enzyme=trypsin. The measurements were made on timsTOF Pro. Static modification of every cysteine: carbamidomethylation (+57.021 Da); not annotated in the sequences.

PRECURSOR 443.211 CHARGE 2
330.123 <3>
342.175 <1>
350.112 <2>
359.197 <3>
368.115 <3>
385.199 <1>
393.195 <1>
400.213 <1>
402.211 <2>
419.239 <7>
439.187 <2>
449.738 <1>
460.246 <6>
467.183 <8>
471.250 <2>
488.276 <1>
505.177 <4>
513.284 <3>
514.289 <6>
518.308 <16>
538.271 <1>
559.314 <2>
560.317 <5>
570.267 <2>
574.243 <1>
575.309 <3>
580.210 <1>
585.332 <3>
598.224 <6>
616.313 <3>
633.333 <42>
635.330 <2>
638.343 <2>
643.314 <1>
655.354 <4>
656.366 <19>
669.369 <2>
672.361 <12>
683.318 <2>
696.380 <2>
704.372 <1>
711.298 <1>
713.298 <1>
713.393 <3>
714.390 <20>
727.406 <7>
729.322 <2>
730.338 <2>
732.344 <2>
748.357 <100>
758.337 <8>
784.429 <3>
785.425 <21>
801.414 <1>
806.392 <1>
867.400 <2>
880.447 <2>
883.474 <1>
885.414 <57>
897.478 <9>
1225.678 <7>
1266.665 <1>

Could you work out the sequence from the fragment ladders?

The precursor, m/z 443.211 with charge state 2+, has neutral mass 884.407 Da.

y ladder, read from the C-terminal end, beginning with water plus a proton (19.018):
y? 419.239: +400.221 = an unassigned stretch
y? 518.308: +99.069 = V
y? 633.333: +115.025 = D
y? 748.357: +115.024 = D
Delta mass, final y ion to intact peptide (MH+): 137.06 = H

b series, read from the N-terminus, beginning at a proton (1.007):
b? 368.115: +367.108 = an unassigned stretch
b? 467.183: +99.068 = V
b? 598.224: +131.041 = M
b? 711.298: +113.074 = L/I
Beyond the last b ion, up to the whole peptide (MH+, less water): 156.11 = R

With a calculated mass of 884.417 Da, HDDVMLR is the matched peptide. Note that the steps do not separate L from I.

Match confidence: near certain, 99%
Marked peaks:
m/z 368.115: b3
m/z 402.211: y3-NH3
m/z 419.239: y3
m/z 439.187: a4
m/z 467.183: b4
m/z 518.308: y4
m/z 580.210: b5-H2O
m/z 598.224: b5
m/z 633.333: y5
m/z 711.298: b6
m/z 748.357: y6
m/z 885.414: p
Looks chimeric with: VAGPVTPSR, charge 2, m/z 442.25; its peaks: y3 359.197, y4 460.246, y5 559.314, y6 656.366